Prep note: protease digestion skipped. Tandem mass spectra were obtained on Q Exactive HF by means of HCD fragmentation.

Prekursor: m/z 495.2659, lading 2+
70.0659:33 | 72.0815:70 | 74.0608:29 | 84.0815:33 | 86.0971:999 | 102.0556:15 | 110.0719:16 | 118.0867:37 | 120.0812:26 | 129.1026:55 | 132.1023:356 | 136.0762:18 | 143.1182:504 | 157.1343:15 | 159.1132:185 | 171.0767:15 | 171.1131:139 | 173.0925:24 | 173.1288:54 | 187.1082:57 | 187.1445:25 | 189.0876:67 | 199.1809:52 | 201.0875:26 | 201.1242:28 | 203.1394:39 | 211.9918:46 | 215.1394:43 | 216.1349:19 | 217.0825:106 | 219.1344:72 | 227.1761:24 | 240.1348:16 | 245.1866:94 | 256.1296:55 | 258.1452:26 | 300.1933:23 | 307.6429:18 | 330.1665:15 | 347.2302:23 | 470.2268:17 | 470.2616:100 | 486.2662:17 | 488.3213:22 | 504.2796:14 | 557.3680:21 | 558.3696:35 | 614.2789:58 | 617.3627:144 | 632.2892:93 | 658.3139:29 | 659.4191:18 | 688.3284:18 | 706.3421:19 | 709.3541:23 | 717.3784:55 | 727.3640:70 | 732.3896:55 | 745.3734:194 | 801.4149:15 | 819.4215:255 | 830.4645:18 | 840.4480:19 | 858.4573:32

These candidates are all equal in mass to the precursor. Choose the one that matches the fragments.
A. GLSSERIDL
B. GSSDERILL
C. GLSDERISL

Best fit: C

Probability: 99%
Ion assignments:
imm. L/I	86.10
imm. E	102.06
y1	132.10
a2	143.12
b2	171.11
y2-H2O	201.12
y2	219.13
b3-H2O	240.13
b3	258.15
parent-H2O^2	486.27
y4	488.32
y5	617.36
b6	658.31
y6	732.39
y7-H2O	801.41
y7	819.42